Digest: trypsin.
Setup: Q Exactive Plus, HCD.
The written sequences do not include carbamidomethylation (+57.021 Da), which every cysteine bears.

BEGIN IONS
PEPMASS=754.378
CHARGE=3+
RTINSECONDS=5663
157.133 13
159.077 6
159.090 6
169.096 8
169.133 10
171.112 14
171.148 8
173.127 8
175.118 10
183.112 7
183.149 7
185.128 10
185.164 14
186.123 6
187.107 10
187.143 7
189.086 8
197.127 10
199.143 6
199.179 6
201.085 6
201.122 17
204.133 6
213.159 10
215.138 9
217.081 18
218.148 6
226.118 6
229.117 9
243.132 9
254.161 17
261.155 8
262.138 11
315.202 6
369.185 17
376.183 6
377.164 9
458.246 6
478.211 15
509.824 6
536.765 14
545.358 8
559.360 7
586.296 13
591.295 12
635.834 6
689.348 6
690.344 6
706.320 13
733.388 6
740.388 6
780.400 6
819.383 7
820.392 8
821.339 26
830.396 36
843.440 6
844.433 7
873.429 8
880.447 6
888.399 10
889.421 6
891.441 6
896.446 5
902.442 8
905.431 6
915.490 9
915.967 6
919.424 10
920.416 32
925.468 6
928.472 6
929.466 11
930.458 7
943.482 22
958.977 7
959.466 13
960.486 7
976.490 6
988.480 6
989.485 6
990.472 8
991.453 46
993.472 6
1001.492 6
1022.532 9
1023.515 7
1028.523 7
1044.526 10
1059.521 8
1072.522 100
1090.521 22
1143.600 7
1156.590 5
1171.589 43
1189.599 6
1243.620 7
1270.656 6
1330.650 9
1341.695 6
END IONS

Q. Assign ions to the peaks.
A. 157.133 [a2], 171.112 [internal-VA], 171.148 [internal-VV-28], 185.128 [b2], 187.143 [internal-LT-28], 189.086 [y3^2], 197.127 [internal-LT-18], 199.143 [internal-VV], 201.122 [internal-DI-28], 215.138 [internal-LT], 217.081 [internal-TD], 229.117 [internal-DI], 243.132 [internal-IE], 262.138 [y2], 377.164 [y3], 478.211 [y4], 536.765 [b10^2], 586.296 [b11^2], 591.295 [y5], 635.834 [b12^2], 706.320 [y6], 830.396 [b8], 915.490 [a9], 920.416 [y8], 925.468 [b9-18], 943.482 [b9], 988.480 [y18^2], 991.453 [y9], 1044.526 [a10], 1072.522 [b10], 1090.521 [y10], 1143.600 [a11], 1171.589 [b11], 1189.599 [y11], 1270.656 [b12], 1341.695 [b13]

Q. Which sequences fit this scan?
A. ALTERGSDIEVVAVN(+0.98)DLTDN(+0.98)K
P(correct): 0.99

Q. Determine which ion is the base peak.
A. The m/z 1072.522 peak is b10, meaning the first 10 residues (ALTERGSDIE), charge 1+.

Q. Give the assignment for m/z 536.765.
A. m/z 536.765 is assigned as b10^2, that is, the first 10 residues (ALTERGSDIE), charge 2+.

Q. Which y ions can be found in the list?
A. y2, y3, y4, y5, y6, y8, y9, y10, y11 and y18.

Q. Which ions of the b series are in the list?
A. b2, b8, b9, b10, b11, b12 and b13.